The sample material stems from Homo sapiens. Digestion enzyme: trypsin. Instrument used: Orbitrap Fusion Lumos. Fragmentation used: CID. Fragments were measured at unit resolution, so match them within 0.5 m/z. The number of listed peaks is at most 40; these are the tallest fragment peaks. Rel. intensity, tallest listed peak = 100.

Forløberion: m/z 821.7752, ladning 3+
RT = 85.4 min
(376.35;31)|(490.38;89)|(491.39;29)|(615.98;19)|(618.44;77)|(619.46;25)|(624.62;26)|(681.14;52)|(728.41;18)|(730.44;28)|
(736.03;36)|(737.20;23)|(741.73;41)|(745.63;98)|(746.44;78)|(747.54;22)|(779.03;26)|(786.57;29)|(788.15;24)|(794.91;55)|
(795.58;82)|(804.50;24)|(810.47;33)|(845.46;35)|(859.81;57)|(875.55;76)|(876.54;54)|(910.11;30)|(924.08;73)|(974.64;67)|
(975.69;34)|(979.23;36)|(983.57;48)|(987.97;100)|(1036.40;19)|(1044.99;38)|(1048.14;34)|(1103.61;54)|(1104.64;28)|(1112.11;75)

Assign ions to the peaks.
{"b(14) 2+": 987.97, "b(10) 2+": 745.63, "y(2)": 490.38, "y(3)": 618.44, "y(5)": 875.55, "y(6)": 974.64, "b(12) 2+": 859.81, "b(11) 2+": 794.91, "y(7)": 1103.61, "y(5) 13C": 876.54, "b(9) 2+": 681.14, "y(14) 3+": 741.73, "b(15) 2+": 1044.99, "y(10) 2+": 845.46, "y(6) 13C": 975.69, "y(1)": 376.35, "y(2) 13C": 491.39, "y(7) 13C": 1104.64, "b(8) 2+": 624.62, "y(3) 13C": 619.46, "y(4)-H2O": 728.41}

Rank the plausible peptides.
* LQQEFEDK(+229.16)LEVEQQNK(+229.16)	0.99